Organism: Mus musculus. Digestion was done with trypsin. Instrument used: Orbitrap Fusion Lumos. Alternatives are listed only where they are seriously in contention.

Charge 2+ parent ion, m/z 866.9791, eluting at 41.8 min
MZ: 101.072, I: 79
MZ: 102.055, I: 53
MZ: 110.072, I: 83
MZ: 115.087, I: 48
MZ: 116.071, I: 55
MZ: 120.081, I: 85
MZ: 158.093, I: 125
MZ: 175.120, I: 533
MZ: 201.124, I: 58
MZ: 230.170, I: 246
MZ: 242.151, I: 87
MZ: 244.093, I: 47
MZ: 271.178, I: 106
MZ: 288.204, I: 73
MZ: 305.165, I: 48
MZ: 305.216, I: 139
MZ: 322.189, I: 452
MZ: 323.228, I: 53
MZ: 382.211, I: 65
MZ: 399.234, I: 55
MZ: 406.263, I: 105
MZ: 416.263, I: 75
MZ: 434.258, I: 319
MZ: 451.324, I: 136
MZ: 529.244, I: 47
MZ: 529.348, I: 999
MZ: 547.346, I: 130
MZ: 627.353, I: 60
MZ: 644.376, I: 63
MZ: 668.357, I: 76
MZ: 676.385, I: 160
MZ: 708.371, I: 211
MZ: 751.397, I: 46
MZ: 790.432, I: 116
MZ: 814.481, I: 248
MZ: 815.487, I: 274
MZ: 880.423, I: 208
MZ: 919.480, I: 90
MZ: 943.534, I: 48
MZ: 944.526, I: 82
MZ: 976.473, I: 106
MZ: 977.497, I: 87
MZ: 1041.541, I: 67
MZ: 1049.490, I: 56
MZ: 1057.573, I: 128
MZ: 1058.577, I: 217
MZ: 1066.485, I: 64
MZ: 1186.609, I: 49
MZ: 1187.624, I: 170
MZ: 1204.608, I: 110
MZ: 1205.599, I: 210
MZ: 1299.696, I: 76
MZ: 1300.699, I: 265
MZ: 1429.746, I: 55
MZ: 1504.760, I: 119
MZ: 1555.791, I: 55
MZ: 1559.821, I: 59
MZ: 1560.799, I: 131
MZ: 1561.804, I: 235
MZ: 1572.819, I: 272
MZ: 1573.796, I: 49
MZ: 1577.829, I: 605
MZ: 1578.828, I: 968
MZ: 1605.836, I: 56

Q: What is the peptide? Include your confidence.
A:
1) [+304.2071]-EIENEGLDIQLR	almost certain, 99%

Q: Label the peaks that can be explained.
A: 175.120 is y1 | 288.204 is y2 | 416.263 is y3 | 529.348 is y4 | 644.376 is y5 | 814.481 is y7 | 943.534 is y8 | 1057.573 is y9 | 1186.609 is y10 | 1299.696 is y11 | 434.258 is b1 | 547.346 is b2 | 676.385 is b3 | 790.432 is b4 | 919.480 is b5 | 1204.608 is b8 | 158.093 is y1-NH3 | 271.178 is y2-NH3 | 399.234 is y3-NH3 | 627.353 is y5-NH3 | 406.263 is a1 | 101.072 is immonium Q | 102.055 is immonium E | 305.216 is whole tag